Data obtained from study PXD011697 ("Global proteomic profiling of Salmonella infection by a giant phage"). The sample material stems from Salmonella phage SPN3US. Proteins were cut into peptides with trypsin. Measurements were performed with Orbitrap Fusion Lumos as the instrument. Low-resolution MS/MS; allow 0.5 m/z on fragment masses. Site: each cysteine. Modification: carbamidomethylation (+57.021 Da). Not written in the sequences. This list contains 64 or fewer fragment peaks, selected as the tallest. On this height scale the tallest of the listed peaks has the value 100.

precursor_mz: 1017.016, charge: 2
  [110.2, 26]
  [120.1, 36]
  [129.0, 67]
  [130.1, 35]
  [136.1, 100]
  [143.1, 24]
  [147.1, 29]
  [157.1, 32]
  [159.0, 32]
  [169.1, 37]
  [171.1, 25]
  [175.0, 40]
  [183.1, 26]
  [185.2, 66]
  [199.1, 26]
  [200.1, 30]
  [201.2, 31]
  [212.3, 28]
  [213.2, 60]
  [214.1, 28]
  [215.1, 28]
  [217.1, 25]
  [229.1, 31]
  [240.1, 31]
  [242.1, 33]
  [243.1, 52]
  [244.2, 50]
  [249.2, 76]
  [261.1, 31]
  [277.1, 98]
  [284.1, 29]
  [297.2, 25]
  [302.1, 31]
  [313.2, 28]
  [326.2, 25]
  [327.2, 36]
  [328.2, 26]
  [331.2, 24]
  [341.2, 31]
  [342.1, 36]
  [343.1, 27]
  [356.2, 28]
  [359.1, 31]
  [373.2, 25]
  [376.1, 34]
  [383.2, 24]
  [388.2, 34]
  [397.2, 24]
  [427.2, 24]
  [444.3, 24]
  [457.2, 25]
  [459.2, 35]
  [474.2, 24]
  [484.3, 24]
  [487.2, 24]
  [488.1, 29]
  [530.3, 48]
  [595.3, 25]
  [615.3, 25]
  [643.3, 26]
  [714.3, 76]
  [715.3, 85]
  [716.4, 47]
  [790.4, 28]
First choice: YLVEGDASSASYFLAAGAIK (fairly confident)
Mods: none | Elemental formula: C93H141N21O30 | Calculated monoisotopic mass: 2032.0153 Da | Explained intensity: 27% | Cleavages seen: 8 of 19 | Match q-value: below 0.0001 | Residues whose order the peaks leave open: Y1-L2, E4-Y12, F13-L14, A18-I19
Marked peaks:
ion	m/z
b(2)+	277.1
a(2)+	249.2
y(1)-H2O+	129.0
y(6)+	530.3
imm. F	120.1
y(5)+	459.2
b(3)+	376.1
y(4)+	388.2
y(2)-H2O+	242.1
y(1)+	147.1
y(3)-H2O+	313.2
y(8)+	790.4
y(7)+ or y(13)++	643.3
y(3)+	331.2
b(4)-H2O+	487.2